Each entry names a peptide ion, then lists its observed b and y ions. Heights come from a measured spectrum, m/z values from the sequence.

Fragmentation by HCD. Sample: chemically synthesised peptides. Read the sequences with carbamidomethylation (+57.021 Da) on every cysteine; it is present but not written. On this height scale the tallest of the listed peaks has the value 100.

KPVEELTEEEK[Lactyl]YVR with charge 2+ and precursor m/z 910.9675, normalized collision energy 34
1692.833 = 58 (y13); 1595.780 = 49 (y12); 1496.712 = 97 (y11); 1367.669 = 55 (y10); 1238.626 = 67 (y9); 1125.542 = 100 (y8); 1024.495 = 44 (y7); 895.452 = 28 (y6)
846.920 = 7 (y13^2); 766.409 = 24 (y5); 696.393 = 17 (b6); 637.367 = 28 (y4); 583.309 = 9 (b5); 454.266 = 9 (b4); 437.251 = 13 (y3); 325.223 = 22 (b3)
274.187 = 8 (y2); 226.155 = 27 (b2); 175.119 = 60 (y1)

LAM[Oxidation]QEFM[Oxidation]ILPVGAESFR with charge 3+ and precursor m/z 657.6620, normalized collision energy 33
996.453 = 8 (b8); 975.526 = 5 (y9); 883.369 = 18 (b7); 862.442 = 100 (y8); 765.389 = 10 (y7); 736.333 = 14 (b6); 666.321 = 22 (y6); 609.299 = 2 (y5)
589.265 = 7 (b5); 538.262 = 2 (y4); 460.222 = 2 (b4); 431.725 = 7 (y8^2); 409.219 = 4 (y3); 332.164 = 3 (b3); 322.187 = 1 (y2); 185.128 = 3 (b2)
175.119 = 11 (y1)

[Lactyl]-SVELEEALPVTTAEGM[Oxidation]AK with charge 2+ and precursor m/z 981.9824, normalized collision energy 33
830.378 = 17 (b7); 759.341 = 29 (b6); 630.298 = 44 (b5); 501.255 = 55 (b4); 388.171 = 100 (b3); 259.129 = 20 (b2); 218.150 = 7 (y2); 147.113 = 4 (y1)

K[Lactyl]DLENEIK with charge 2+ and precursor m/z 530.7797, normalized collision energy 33
672.320 = 11 (b5); 503.282 = 100 (y4); 429.234 = 29 (b3); 401.185 = 12 (b6^2); 316.150 = 73 (b2); 147.113 = 38 (y1)

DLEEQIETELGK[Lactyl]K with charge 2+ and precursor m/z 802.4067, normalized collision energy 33
1375.695 = 18 (y11); 1246.652 = 40 (y10); 1117.610 = 32 (y9); 989.551 = 73 (y8); 876.467 = 100 (y7); 747.425 = 53 (y6); 729.354 = 2 (b12^2); 728.346 = 6 (b6)
646.377 = 23 (y5); 615.262 = 11 (b5); 517.334 = 46 (y4); 487.203 = 21 (b4); 404.250 = 65 (y3); 358.161 = 39 (b3); 347.229 = 21 (y2); 229.118 = 79 (b2)
147.113 = 17 (y1)

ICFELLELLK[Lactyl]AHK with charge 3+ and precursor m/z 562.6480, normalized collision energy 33
1265.746 = 19 (y10); 1136.704 = 36 (y9); 1023.620 = 59 (y8); 910.536 = 100 (y7); 781.493 = 64 (y6); 706.911 = 17 (y11^2); 668.409 = 63 (y5); 633.377 = 12 (y10^2)
568.856 = 11 (y9^2); 555.325 = 54 (y4); 512.313 = 11 (y8^2); 391.250 = 4 (y6^2); 355.209 = 31 (y3); 334.708 = 8 (y5^2); 284.172 = 41 (y2); 274.122 = 53 (b2)
147.113 = 12 (y1)

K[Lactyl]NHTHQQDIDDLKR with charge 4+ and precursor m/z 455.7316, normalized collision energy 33
874.463 = 16 (y7); 818.390 = 8 (b6); 759.436 = 20 (y6); 690.332 = 18 (b5); 646.352 = 61 (y5); 553.273 = 7 (b4); 531.325 = 30 (y4); 531.242 = 68 (b8^2)
502.587 = 11 (y12^3); 473.728 = 12 (b7^2); 452.225 = 18 (b3); 437.735 = 9 (y7^2); 416.298 = 31 (y3); 409.699 = 26 (b6^2); 380.222 = 7 (y6^2); 345.670 = 6 (b5^2)
323.680 = 12 (y5^2); 315.166 = 11 (b2); 303.214 = 95 (y2); 266.166 = 24 (y4^2); 208.653 = 100 (y3^2); 175.119 = 64 (y1)

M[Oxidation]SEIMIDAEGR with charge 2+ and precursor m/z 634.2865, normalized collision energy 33
1120.530 = 23 (y10); 1033.498 = 35 (y9); 904.456 = 66 (y8); 791.372 = 100 (y7); 660.331 = 56 (y6); 547.247 = 46 (y5); 477.201 = 15 (b4); 432.220 = 45 (y4)
364.117 = 63 (b3); 235.075 = 61 (b2); 232.140 = 17 (y2); 175.119 = 39 (y1)

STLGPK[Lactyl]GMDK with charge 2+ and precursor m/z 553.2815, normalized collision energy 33
1018.524 = 1 (y9); 917.476 = 32 (y8); 844.423 = 1 (b8); 804.392 = 100 (y7); 747.371 = 42 (y6); 650.318 = 8 (y5); 509.766 = 1 (y9^2); 459.242 = 14 (y8^2)
450.202 = 22 (y4); 402.700 = 14 (y7^2); 393.180 = 2 (y3); 374.189 = 20 (y6^2); 359.193 = 3 (b4); 302.171 = 1 (b3); 262.140 = 5 (y2); 189.087 = 21 (b2)
147.113 = 10 (y1)